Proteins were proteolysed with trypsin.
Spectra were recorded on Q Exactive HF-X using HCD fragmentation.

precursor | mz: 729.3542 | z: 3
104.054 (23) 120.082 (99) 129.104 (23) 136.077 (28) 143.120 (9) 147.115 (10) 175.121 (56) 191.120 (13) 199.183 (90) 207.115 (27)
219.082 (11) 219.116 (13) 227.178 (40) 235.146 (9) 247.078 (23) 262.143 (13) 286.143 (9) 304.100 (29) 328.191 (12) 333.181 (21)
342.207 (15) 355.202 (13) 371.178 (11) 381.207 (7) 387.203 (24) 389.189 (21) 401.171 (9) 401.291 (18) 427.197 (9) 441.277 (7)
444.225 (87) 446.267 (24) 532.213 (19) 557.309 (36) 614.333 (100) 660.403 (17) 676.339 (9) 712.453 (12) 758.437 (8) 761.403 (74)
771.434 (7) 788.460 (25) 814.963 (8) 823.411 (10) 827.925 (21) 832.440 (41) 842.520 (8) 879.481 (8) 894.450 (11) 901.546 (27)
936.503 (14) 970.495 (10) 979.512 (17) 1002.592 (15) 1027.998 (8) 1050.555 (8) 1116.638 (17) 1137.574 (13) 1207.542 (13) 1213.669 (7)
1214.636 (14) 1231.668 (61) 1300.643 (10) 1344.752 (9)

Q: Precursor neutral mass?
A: 2185.041 Da, calculated as (m/z − 1.00728) × 3.

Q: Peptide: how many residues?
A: 20 residues in total.

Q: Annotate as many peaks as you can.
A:
175.121 → y1 +R
387.203 → y3 +PD
444.225 → y4 +G
557.309 → y5 +L
614.333 → y6 +G
761.403 → y7 +F
381.207 → y7^2
832.440 → y8 +A
979.512 → y9 +F
1050.555 → y10 +A
1137.574 → y11 +S
1300.643 → y12 +Y
827.925 → y15^2 +PEK
970.495 → y18^2 +GID
1027.998 → y19^2 +D
247.078 → b2 +MD
304.100 → b3 +G
532.213 → b5 +ID
1207.542 → b11
427.197 → y4-NH3
219.082 → a2
191.120 → int AF-CO
219.116 → int AF
286.143 → int DGI
355.202 → int PEK
401.171 → int DGID
676.339 → int PEKYSA
104.054 → immonium M
120.082 → immonium F
136.077 → immonium Y

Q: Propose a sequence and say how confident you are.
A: MDGIDPEKYSAFAFGLGPDR
Confidence: 99%
Probable co-eluting peptide: ILDNTLQTILADK/2 at m/z 729.43, with y1 147.115, b2 227.178, y2 262.143, y3 333.181, b3 342.207, y4 446.267, y6 660.403, y7 788.460, y8 901.546, y9 1002.592, y10 1116.638, y11 1231.668, y12 1344.752